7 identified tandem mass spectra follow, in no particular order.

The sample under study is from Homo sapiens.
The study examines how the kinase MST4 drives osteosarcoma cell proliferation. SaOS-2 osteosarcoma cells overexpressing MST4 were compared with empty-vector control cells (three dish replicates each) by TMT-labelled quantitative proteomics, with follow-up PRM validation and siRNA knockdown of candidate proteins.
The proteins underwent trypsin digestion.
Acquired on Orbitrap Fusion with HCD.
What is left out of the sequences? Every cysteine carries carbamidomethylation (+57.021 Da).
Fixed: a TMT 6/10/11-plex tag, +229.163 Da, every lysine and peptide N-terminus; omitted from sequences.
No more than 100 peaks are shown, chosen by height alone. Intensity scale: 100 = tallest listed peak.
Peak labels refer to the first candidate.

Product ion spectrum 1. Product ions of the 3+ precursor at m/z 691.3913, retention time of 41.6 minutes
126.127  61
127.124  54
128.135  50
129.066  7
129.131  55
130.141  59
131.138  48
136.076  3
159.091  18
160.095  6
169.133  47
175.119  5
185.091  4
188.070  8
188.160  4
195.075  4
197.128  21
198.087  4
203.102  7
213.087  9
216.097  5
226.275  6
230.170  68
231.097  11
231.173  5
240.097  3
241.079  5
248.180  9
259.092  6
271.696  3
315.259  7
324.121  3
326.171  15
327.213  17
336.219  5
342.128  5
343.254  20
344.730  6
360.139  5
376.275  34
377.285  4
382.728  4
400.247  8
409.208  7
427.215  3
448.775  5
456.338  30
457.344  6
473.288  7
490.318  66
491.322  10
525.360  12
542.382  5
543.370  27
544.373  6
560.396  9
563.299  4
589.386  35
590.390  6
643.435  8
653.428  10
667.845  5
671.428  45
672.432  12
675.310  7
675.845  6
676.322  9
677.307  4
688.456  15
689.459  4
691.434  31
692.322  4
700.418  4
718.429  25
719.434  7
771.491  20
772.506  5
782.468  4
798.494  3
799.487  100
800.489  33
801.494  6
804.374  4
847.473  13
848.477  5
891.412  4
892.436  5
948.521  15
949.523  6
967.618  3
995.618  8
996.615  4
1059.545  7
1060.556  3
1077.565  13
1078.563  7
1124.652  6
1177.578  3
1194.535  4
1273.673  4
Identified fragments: 126.13 [tag reporter] | 127.12 [tag reporter] | 128.14 [tag reporter] | 129.13 [tag reporter] | 130.14 [tag reporter] | 131.14 [tag reporter] | 169.13 [internal-PV-CO] | 197.13 [internal-PV] | 198.09 [internal-SQ-H2O] | 203.10 [internal-ET-CO] | 213.09 [internal-ET-H2O] | 216.10 [internal-SQ] | 230.17 [intact tag] | 231.10 [internal-ET] | 231.17 [intact tag isotope] | 259.09 [internal-EE] | 315.26 [a1] | 326.17 [internal-PVE] | 342.13 [internal-ETE-H2O] | 343.25 [b1] | 360.14 [internal-ETE] | 376.28 [y1] | 427.22 [internal-PVET] | 456.34 [b2] | 457.34 [b2 isotope] | 473.29 [y2-NH3] | 490.32 [y2] | 491.32 [y2 isotope] | 525.36 [b3-H2O] | 543.37 [b3] | 544.37 [b3 isotope] | 589.39 [y3] | 590.39 [y3 isotope] | 643.44 [a4] | 671.43 [b4] | 672.43 [b4 isotope] | 700.42 [y4-H2O] | 718.43 [y4] | 719.43 [y4 isotope] | 771.49 [a5] | 799.49 [b5] | 800.49 [b5 isotope] | 801.49 [b5 2nd isotope] | 847.47 [y5] | 848.48 [y5 isotope] | 948.52 [y6] | 949.52 [y6 isotope] | 1059.55 [y7-H2O] | 1060.56 [y7-H2O isotope] | 1077.57 [y7] | 1078.56 [y7 isotope] | 1124.65 [b8] | 1273.67 [y9]
Matches:
1. ILSQQPVETEEVNK - 99%
Chemical formula: C85[13C]8H156N20[15N]2O30 | Monoisotopic mass: 2071.1567 Da | Precursor neutral mass: 2071.152 Da

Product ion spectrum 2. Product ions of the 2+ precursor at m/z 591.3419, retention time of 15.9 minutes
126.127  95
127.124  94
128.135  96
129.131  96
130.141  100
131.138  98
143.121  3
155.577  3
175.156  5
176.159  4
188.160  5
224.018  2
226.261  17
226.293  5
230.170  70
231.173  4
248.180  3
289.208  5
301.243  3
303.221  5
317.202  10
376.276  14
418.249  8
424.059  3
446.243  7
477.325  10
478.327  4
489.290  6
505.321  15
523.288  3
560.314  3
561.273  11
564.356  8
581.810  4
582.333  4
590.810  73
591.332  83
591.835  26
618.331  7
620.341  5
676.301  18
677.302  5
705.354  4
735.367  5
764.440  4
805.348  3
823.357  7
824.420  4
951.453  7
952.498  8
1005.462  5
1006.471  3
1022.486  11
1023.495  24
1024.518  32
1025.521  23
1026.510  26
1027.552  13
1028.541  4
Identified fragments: 126.13 [tag reporter] | 127.12 [tag reporter] | 128.14 [tag reporter] | 129.13 [tag reporter] | 130.14 [tag reporter] | 131.14 [tag reporter] | 230.17 [intact tag] | 231.17 [intact tag isotope] | 289.21 [a1] | 317.20 [b1] | 376.28 [y1] | 418.25 [b2] | 477.33 [y2] | 478.33 [y2 isotope] | 489.29 [b3] | 564.36 [y3] | 582.33 [p-H2O 2+] | 618.33 [b4] | 705.35 [b5] | 764.44 [y5]
Matches:
1. STAESTK - 99%
Chemical formula: C44[13C]8H90N10[15N]2O18 | Monoisotopic mass: 1180.6705 Da | Precursor neutral mass: 1180.669 Da

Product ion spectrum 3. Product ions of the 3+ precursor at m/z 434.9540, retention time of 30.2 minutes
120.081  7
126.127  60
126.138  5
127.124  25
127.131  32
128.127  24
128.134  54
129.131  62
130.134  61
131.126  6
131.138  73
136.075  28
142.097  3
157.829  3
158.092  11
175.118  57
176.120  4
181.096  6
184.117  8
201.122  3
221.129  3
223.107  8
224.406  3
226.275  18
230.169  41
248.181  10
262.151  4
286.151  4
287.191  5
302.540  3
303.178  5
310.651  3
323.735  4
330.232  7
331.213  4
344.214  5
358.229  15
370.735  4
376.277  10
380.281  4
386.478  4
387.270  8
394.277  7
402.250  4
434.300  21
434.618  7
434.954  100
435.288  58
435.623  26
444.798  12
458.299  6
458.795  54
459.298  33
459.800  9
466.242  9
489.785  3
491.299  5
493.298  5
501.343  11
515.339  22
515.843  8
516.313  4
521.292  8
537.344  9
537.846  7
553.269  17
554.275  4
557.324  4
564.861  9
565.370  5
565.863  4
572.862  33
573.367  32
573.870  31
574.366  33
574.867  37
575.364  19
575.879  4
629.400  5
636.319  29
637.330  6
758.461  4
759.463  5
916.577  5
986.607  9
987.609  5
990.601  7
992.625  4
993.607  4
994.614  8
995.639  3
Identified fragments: 126.13 [tag reporter] | 127.12 [tag reporter] | 127.13 [tag reporter] | 128.13 [tag reporter] | 128.13 [tag reporter] | 129.13 [tag reporter] | 130.13 [tag reporter] | 131.14 [tag reporter] | 158.09 [y1-NH3] | 175.12 [y1] | 176.12 [y1 isotope] | 230.17 [intact tag] | 387.27 [y3] | 394.28 [b3 2+] | 434.95 [p 3+] | 435.29 [p 3+ isotope] | 435.62 [p 3+ 2nd isotope] | 458.80 [b4 2+] | 459.30 [b4 2+ isotope] | 459.80 [b4 2+ 2nd isotope] | 515.34 [b5 2+] | 515.84 [b5 2+ isotope] | 516.31 [y4] | 629.40 [y5] | 916.58 [b4]
Matches:
1. SKIEIVR - 95%
Chemical formula: C53[13C]8H109N13[15N]2O15 | Monoisotopic mass: 1301.8437 Da | Precursor neutral mass: 1301.840 Da

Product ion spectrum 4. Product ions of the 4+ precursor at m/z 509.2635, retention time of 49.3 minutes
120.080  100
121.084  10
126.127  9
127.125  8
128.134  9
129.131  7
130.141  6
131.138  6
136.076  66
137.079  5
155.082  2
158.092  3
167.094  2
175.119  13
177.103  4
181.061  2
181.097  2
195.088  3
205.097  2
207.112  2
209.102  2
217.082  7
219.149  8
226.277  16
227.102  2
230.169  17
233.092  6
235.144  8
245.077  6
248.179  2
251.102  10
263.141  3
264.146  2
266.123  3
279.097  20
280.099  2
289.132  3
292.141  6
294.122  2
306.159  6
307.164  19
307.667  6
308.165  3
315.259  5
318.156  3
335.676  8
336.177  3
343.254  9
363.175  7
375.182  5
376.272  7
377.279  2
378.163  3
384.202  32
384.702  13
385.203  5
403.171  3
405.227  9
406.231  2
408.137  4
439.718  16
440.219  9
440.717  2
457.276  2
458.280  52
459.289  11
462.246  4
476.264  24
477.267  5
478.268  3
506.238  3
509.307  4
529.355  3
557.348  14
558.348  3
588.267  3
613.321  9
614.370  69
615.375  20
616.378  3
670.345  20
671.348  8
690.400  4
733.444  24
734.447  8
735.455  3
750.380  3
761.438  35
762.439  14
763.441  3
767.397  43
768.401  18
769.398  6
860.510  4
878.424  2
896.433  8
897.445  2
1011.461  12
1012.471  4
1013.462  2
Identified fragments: 120.08 [F immonium] | 121.08 [F immonium isotope] | 126.13 [tag reporter] | 127.13 [tag reporter] | 128.13 [tag reporter] | 129.13 [tag reporter] | 130.14 [tag reporter] | 131.14 [tag reporter] | 136.08 [Y immonium] | 137.08 [Y immonium isotope] | 155.08 [internal-PG] | 158.09 [y1-NH3] | 167.09 [internal-GH-CO] | 175.12 [y1] | 177.10 [internal-GF-CO] | 195.09 [internal-GH] | 205.10 [internal-GF] | 209.10 [internal-HA] | 217.08 [internal-DE-CO] | 227.10 [internal-EP] | 230.17 [intact tag] | 245.08 [internal-DE] | 251.10 [internal-YD-CO] | 266.12 [internal-GHA] | 279.10 [internal-YD] | 280.10 [internal-YD isotope] | 289.13 [y2-NH3] | 292.14 [internal-PGH] | 306.16 [y2] | 307.16 [y5 2+] | 307.67 [y5 2+ isotope] | 308.17 [y5 2+ 2nd isotope] | 315.26 [a1] | 335.68 [y6 2+] | 336.18 [y6 2+ isotope] | 343.25 [b1] | 363.18 [internal-PGHA] | 378.16 [internal-VYD] | 384.20 [y7 2+] | 384.70 [y7 2+ isotope] | 385.20 [y7 2+ 2nd isotope] | 405.23 [y3] | 406.23 [y3 isotope] | 408.14 [internal-YDE] | 439.72 [y8-H2O 2+] | 440.22 [y8-H2O 2+ isotope] | 440.72 [y8-H2O 2+ 2nd isotope] | 458.28 [b2] | 462.25 [internal-PGHAV] | 476.26 [y4] | 477.27 [y4 isotope] | 478.27 [y4 2nd isotope] | 506.24 [y9 2+] | 529.36 [a3] | 557.35 [b3] | 558.35 [b3 isotope] | 613.32 [y5] | 614.37 [b4] | 615.38 [b4 isotope] | 616.38 [b4 2nd isotope] | 670.35 [y6] | 671.35 [y6 isotope] | 733.44 [a5] | 734.45 [a5 isotope] | 735.46 [a5 2nd isotope] | 761.44 [b5] | 762.44 [b5 isotope] | 763.44 [b5 2nd isotope] | 767.40 [y7] | 768.40 [y7 isotope] | 769.40 [y7 2nd isotope] | 860.51 [b6] | 878.42 [y8-H2O] | 896.43 [y8] | 1011.46 [y9] | 1012.47 [y9 isotope]
Matches:
1. IDVGFVYDEPGHAVMR - 99%
Chemical formula: C89[13C]4H141N22[15N]O26S | Monoisotopic mass: 2033.0243 Da | Precursor neutral mass: 2033.025 Da

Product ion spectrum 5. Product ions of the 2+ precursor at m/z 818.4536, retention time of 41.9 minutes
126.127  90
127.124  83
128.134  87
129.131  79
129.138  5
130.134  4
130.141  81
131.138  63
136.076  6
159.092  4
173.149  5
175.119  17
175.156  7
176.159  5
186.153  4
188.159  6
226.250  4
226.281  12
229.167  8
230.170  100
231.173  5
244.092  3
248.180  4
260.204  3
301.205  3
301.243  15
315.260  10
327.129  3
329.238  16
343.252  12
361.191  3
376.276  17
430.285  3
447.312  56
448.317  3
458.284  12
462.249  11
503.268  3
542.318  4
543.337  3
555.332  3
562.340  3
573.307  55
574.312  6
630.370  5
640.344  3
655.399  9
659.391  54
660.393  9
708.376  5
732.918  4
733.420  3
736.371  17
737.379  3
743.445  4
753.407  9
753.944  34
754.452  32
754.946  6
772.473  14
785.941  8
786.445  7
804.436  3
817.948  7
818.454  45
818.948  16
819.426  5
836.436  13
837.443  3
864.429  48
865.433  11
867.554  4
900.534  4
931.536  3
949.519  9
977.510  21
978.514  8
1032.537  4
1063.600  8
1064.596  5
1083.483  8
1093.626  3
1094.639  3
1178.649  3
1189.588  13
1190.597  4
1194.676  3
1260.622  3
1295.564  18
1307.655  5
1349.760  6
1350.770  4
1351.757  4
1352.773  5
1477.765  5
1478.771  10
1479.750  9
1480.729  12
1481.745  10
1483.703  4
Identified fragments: 126.13 [tag reporter] | 127.12 [tag reporter] | 128.13 [tag reporter] | 129.13 [tag reporter] | 129.14 [tag reporter] | 130.13 [tag reporter] | 130.14 [tag reporter] | 131.14 [tag reporter] | 136.08 [Y immonium] | 230.17 [intact tag] | 231.17 [intact tag isotope] | 301.24 [a1] | 329.24 [b1] | 376.28 [y1] | 430.29 [a2] | 447.31 [y2] | 448.32 [y2 isotope] | 458.28 [b2] | 562.34 [y3] | 573.31 [b3] | 574.31 [b3 isotope] | 659.39 [y4] | 660.39 [y4 isotope] | 708.38 [a4] | 736.37 [b4] | 737.38 [b4 isotope] | 772.47 [y5] | 818.45 [p 2+] | 836.44 [a5] | 837.44 [a5 isotope] | 864.43 [b5] | 865.43 [b5 isotope] | 900.53 [y6] | 949.52 [a6] | 977.51 [b6] | 978.51 [b6 isotope] | 1063.60 [y7] | 1064.60 [y7 isotope] | 1189.59 [b8] | 1190.60 [b8 isotope] | 1260.62 [b9] | 1307.66 [y9]
Matches:
1. VEDYQLPDAK - 99%
Chemical formula: C68[13C]8H120N14[15N]2O23 | Monoisotopic mass: 1634.8921 Da | Precursor neutral mass: 1634.893 Da

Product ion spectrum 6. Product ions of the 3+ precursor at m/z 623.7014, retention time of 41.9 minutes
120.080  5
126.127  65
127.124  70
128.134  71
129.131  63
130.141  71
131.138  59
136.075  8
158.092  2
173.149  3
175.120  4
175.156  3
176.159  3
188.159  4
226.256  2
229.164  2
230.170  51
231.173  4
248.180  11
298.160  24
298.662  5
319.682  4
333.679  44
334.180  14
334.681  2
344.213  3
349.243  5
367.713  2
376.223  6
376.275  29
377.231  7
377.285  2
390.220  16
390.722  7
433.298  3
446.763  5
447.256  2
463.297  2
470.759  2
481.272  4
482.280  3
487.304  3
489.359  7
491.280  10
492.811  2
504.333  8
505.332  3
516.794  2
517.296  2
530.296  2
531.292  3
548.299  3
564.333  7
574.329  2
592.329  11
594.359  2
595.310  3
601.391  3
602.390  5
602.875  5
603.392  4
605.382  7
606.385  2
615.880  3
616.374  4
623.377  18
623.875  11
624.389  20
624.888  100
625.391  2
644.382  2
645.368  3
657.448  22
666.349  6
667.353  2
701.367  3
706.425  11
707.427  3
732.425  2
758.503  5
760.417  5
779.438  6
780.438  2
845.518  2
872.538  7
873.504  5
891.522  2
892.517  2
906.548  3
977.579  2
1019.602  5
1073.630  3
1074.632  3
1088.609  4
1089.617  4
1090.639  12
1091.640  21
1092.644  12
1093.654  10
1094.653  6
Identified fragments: 126.13 [tag reporter] | 127.12 [tag reporter] | 128.13 [tag reporter] | 129.13 [tag reporter] | 130.14 [tag reporter] | 131.14 [tag reporter] | 230.17 [intact tag] | 231.17 [intact tag isotope] | 298.16 [b3 2+] | 298.66 [b3 2+ isotope] | 333.68 [b4 2+] | 334.18 [b4 2+ isotope] | 334.68 [b4 2+ 2nd isotope] | 344.21 [b1] | 376.28 [y1] | 390.22 [b5 2+] | 390.72 [b5 2+ isotope] | 446.76 [b6 2+] | 481.27 [b2] | 487.30 [y2-NH3] | 504.33 [y2] | 516.79 [b8-H2O 2+] | 517.30 [b8-H2O 2+ isotope] | 595.31 [b3] | 605.38 [y3] | 606.39 [y3 isotope] | 666.35 [b4] | 667.35 [b4 isotope] | 706.43 [y4] | 707.43 [y4 isotope] | 779.44 [b5] | 780.44 [b5 isotope] | 892.52 [b6] | 906.55 [y6] | 977.58 [y7] | 1073.63 [y8-NH3] | 1074.63 [y8-NH3 isotope]
Matches:
1. NHNALLASLTTQK - 99%
Chemical formula: C76[13C]8H143N21[15N]2O24 | Monoisotopic mass: 1868.0885 Da | Precursor neutral mass: 1868.082 Da

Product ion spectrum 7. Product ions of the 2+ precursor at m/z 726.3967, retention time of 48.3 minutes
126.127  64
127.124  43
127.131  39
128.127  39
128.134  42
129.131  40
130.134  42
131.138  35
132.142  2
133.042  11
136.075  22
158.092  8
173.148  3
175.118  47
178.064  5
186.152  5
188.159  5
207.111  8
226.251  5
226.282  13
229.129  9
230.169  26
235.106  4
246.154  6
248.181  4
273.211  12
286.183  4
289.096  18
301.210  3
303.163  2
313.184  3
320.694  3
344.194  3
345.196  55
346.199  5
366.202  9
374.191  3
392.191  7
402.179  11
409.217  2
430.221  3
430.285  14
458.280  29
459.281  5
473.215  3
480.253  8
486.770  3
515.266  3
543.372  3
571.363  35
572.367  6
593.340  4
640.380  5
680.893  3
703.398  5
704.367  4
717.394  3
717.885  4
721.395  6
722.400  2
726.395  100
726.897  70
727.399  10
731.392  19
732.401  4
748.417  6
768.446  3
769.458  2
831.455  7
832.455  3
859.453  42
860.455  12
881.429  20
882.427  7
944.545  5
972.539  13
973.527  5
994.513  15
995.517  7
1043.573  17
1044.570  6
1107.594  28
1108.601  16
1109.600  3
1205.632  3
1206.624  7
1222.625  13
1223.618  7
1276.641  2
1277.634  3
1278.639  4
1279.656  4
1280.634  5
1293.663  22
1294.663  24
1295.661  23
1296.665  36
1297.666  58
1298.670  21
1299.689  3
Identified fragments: 126.13 [tag reporter] | 127.12 [tag reporter] | 127.13 [tag reporter] | 128.13 [tag reporter] | 128.13 [tag reporter] | 129.13 [tag reporter] | 130.13 [tag reporter] | 131.14 [tag reporter] | 132.14 [tag reporter isotope] | 133.04 [C(cam) immonium] | 136.08 [Y immonium] | 158.09 [y1-NH3] | 175.12 [y1] | 207.11 [internal-AY-CO] | 229.13 [y2-NH3] | 230.17 [intact tag] | 235.11 [internal-AY] | 246.15 [y2] | 289.10 [internal-CQ] | 313.18 [internal-QIA] | 345.20 [b1] | 346.20 [b1 isotope] | 392.19 [y3-NH3] | 402.18 [internal-ICQ] | 409.22 [y3] | 430.29 [a2] | 458.28 [b2] | 459.28 [b2 isotope] | 473.22 [internal-CQIA] | 480.25 [y4] | 515.27 [internal-IICQ] | 543.37 [a3] | 571.36 [b3] | 572.37 [b3 isotope] | 593.34 [y5] | 703.40 [a4] | 704.37 [y6-NH3] | 717.39 [p-H2O 2+] | 717.89 [p-NH3 2+] | 721.40 [y6] | 722.40 [y6 isotope] | 726.40 [p 2+] | 726.90 [p 2+ isotope] | 727.40 [p 2+ 2nd isotope] | 731.39 [b4] | 732.40 [b4 isotope] | 831.46 [a5] | 832.46 [a5 isotope] | 859.45 [b5] | 860.46 [b5 isotope] | 881.43 [y7] | 882.43 [y7 isotope] | 944.55 [a6] | 972.54 [b6] | 994.51 [y8] | 995.52 [y8 isotope] | 1043.57 [b7] | 1044.57 [b7 isotope] | 1107.59 [y9] | 1108.60 [y9 isotope] | 1109.60 [y9 2nd isotope] | 1206.62 [b8]
Matches:
1. DIICQIAYAR - 99%
Chemical formula: C61[13C]4H107N16[15N]O18S | Monoisotopic mass: 1450.7805 Da | Precursor neutral mass: 1450.779 Da